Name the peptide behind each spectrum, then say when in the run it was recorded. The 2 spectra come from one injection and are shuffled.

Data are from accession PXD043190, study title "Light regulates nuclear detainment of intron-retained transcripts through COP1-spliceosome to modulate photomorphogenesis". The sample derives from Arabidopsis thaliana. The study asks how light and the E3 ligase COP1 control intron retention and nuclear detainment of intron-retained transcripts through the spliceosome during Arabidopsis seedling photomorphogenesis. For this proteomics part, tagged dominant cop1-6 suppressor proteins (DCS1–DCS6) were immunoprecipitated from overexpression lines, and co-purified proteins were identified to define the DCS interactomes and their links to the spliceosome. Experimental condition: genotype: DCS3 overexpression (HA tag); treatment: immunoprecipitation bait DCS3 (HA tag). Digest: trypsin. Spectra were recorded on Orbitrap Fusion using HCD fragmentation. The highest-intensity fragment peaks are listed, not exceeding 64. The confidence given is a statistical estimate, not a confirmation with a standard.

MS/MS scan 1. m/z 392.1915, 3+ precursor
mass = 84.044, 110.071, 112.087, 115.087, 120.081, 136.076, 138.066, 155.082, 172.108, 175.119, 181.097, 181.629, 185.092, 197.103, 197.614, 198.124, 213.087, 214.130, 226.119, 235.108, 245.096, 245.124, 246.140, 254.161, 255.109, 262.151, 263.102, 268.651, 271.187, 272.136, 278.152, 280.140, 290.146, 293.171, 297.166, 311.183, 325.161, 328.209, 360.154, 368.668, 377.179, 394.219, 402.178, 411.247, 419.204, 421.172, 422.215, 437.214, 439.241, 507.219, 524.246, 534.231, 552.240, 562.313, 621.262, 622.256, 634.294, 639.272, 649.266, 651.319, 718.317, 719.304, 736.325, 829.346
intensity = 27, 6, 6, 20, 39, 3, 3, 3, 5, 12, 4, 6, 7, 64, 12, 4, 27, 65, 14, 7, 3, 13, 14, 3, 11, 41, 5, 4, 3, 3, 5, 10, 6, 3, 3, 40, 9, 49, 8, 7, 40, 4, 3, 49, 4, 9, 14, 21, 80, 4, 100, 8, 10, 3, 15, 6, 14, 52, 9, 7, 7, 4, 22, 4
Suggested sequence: GRPQPDFDRS
Reliability: almost certain
Fragment assignments:
- imm(Q-NH3), 84.044
- imm(R-NH3), 112.087
- imm(F), 120.081
- internal PD-CO, 185.092
- b2-NH3, 197.103
- internal PQ-CO, 198.124
- internal PD, 213.087
- b2, 214.130
- internal PQ, 226.119
- internal DF-CO, 235.108
- y2-NH3, 245.124
- internal RP, 254.161
- y2, 262.151
- internal DF, 263.102
- b5 2+, 268.651
- internal DR, 272.136
- b3-H2O, 293.171
- b3, 311.183
- y3-NH3, 360.154
- y6 2+, 368.668
- y3, 377.179
- a4, 411.247
- internal FDR, 419.204
- b4-NH3, 422.215
- b4, 439.241
- y4-NH3, 507.219
- y4, 524.246
- internal DFDR, 534.231
- y5-H2O, 621.262
- b6-NH3, 634.294
- y5, 639.272
- b6, 651.319
- y6-H2O, 718.317
- y6-NH3, 719.304
- y6, 736.325
tR = 21.1 min

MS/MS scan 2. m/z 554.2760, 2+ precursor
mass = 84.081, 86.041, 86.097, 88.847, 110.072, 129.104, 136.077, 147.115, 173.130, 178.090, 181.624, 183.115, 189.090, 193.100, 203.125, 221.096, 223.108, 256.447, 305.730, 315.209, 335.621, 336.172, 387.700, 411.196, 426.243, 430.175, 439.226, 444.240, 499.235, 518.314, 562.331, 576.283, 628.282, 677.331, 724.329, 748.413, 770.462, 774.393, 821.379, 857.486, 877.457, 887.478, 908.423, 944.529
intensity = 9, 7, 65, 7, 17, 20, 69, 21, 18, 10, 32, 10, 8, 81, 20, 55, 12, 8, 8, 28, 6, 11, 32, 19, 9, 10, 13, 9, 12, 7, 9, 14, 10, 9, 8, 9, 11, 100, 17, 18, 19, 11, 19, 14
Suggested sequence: GYLPTHYEK
Reliability: almost certain
Fragment assignments:
- imm(K-NH3), 84.081
- imm(L/I), 86.097
- imm(H), 110.072
- y1-H2O, 129.104
- imm(Y), 136.077
- y1, 147.115
- a2, 193.100
- b2, 221.096
- internal PTH, 336.172
- y6 2+, 387.700
- y3, 439.226
- y7 2+, 444.240
- internal PTHY, 499.235
- y4, 576.283
- internal PTHYE, 628.282
- y5, 677.331
- y6, 774.393
- y7, 887.478
tR = 31.7 min